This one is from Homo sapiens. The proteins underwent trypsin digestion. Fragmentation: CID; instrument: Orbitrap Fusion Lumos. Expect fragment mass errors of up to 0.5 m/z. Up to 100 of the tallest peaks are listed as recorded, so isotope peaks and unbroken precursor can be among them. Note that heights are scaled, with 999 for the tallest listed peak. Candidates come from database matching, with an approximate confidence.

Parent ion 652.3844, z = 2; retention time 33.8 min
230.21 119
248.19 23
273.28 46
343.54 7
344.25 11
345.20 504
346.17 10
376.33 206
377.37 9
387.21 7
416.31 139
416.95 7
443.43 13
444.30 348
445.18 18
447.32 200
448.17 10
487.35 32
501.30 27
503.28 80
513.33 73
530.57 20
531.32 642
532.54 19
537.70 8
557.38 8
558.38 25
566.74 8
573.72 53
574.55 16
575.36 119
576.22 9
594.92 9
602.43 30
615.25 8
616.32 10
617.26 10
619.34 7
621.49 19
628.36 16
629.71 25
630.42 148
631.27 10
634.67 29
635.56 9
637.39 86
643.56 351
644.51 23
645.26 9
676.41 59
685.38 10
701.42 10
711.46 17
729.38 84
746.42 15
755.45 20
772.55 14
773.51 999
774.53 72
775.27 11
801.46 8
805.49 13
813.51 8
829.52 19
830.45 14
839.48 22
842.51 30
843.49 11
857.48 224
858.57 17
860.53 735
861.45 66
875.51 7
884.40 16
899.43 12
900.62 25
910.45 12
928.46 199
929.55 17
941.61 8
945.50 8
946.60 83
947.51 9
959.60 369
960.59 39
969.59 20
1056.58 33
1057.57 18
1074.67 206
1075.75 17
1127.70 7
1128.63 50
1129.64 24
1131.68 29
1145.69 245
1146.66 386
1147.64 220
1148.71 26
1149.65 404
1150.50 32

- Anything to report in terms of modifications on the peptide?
  Yes. Modification entry: a TMT 6/10/11-plex tag on the N-terminus and a TMT 6/10/11-plex tag on K8.

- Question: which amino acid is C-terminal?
  It is lysine (K).

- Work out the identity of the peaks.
  345.20 is b1; 376.33 is y1; 377.37 is y1 M+1; 416.31 is a2; 444.30 is b2; 445.18 is b2 M+1; 447.32 is y2; 448.17 is y2 M+1; 503.28 is a3; 513.33 is b3-18; 531.32 is b3; 558.38 is y3-17; 575.36 is y3; 576.22 is y3 M+1; 643.56 is prec-18^2; 676.41 is y4; 729.38 is b5; 755.45 is y5-18; 773.51 is y5; 774.53 is y5 M+1; 839.48 is b6-18; 842.51 is y6-18; 857.48 is b6; 858.57 is b6 M+1; 860.53 is y6; 861.45 is y6 M+1; 928.46 is b7; 929.55 is b7 M+1; 959.60 is y7; 960.59 is y7 M+1

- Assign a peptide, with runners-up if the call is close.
  [TMT6plex]-DVSPTQAK[TMT6plex] (0.99)

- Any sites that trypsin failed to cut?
  No missed sites.